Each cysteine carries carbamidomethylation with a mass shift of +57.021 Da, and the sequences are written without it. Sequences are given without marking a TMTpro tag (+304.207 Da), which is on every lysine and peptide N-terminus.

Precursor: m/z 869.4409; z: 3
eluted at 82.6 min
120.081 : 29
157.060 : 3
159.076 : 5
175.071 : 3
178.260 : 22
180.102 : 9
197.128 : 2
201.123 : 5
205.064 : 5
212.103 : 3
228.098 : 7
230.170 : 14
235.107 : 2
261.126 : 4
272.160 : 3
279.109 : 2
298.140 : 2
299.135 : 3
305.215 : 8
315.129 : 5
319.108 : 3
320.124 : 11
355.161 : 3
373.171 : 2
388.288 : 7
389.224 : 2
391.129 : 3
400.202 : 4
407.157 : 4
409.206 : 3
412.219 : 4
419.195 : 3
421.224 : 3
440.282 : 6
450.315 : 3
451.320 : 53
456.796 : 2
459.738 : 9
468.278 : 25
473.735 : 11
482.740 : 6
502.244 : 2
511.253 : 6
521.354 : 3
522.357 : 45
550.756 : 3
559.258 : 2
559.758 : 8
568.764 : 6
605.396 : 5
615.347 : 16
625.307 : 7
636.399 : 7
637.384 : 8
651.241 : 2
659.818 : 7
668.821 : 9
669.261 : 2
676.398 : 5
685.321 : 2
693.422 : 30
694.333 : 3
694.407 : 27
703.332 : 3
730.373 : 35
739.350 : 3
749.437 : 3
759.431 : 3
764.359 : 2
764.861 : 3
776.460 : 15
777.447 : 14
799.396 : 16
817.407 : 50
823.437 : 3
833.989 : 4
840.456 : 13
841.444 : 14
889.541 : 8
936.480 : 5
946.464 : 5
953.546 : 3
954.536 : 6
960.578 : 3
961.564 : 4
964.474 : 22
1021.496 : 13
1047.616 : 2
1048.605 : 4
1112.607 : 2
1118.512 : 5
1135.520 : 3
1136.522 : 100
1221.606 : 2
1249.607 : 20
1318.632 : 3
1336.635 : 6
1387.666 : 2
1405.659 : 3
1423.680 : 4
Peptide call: YFDSFGDLSSASAIM(+15.99)GN(+0.98)AK
Confidence in the match: 85%
Competing matches: YFDSFGDLSSASAIM(+15.99)GNAK with an M+1 precursor - 10%
Either deamidation, or the instrument picked a heavier isotope.
Modifications: oxidation on M15 and deamidation on N17
Formula: C103[13C]14H178N22[15N]4O38S
Precursor mass error: +5.4 ppm
Cleavages seen: 15 of 18
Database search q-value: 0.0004
Precursor neutral mass: 2605.301 Da
Order not fixed by the main ion series: A11-I14
What each peak is under the best match: imm(F) (120.081) | int SS-H2O (157.060) | int SA (159.076) | int SS (175.071) | int LS (201.123) | int M(+15.99)G (205.064) | int SF (235.107) | int IM(+15.99) (261.126) | int SAI (272.160) | intact tag (305.215) | int FGD (320.124) | int GDLS (373.171) | y5-CH4SO 2+ (389.224) | int M(+15.99)GN(+0.98)A (391.129) | int DSFG (407.157) | int SAIM(+15.99) (419.195) | y5 2+ (421.224) | a1 (440.282) | y1 (451.320) | b1 (468.278) | y2 (522.357) | b2 (615.347) | y3 (637.384) | y4-H2O (676.398) | y4 (694.407) | b3 (730.373) | y5-CH4SO (777.447) | b4-H2O (799.396) | b4 (817.407) | y5 (841.444) | a5 (936.480) | b5-H2O (946.464) | y7-CH4SO (961.564) | b5 (964.474) | b6 (1021.496) | b7-H2O (1118.512) | b7 (1136.522) | a8 (1221.606) | b8 (1249.607) | b9-H2O (1318.632) | b9 (1336.635) | b10-H2O (1405.659) | b10 (1423.680)

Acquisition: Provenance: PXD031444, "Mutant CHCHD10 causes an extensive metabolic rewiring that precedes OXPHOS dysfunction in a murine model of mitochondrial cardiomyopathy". Taxonomy: Mus musculus. Sample details: material: heart. The peptides come from proteins digested with trypsin. Note that the data were acquired on Orbitrap Fusion Lumos with HCD fragmentation.